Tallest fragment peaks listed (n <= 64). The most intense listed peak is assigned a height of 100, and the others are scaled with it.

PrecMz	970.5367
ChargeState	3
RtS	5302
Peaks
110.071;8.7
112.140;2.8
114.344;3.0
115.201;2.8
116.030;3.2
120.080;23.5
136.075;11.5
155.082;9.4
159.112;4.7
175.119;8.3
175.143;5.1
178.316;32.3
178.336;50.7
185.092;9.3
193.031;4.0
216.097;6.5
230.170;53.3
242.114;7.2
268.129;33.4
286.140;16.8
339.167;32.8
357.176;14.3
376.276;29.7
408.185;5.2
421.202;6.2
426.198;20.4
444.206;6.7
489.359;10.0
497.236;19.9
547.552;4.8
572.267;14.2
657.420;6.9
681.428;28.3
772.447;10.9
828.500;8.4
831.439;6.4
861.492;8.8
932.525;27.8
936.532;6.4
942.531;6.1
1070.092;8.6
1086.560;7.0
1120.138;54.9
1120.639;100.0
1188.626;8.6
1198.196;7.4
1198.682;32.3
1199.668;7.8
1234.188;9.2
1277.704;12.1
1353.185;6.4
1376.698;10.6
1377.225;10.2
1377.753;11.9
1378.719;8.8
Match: (ac)-AATASAGVPATVSEK(tmt)QEFYQLLK(tmt)
Chance of being right: 0.90
Close rivals: none
Modifications: acetylation on the N-terminus, a TMT 6/10/11-plex tag on K15 and a TMT 6/10/11-plex tag on K23
Elemental formula: C126[13C]8H215N29[15N]2O40
Monoisotopic mass: 2908.5952 Da
Intensity explained: 53%
Backbone bonds with an ion: 8 of 22
Precursor neutral mass: 2908.588 Da
Order not fixed by the main ion series: A1-A2, A6-G7, P9-L21
Annotation: y1 376.276 | y2 489.359 | y15 2+ 1120.138 | b2 185.092 | b3 286.140 | b4 357.176 | b5 444.206 | b7 572.267 | b3-H2O 268.129 | b4-H2O 339.167 | b5-H2O 426.198 | b6-H2O 497.236 | internal SAG 216.097 | imm F 120.080 | imm Y 136.075 | tag ion 230.170 | y15 2+ iso1 1120.639

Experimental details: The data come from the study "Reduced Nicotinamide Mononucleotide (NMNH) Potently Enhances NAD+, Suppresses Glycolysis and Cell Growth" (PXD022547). The material is from Homo sapiens. Experimental condition: material: cultured cells. The protease here was trypsin. The measurements used Orbitrap Fusion Lumos as the mass spectrometer and HCD for fragmentation.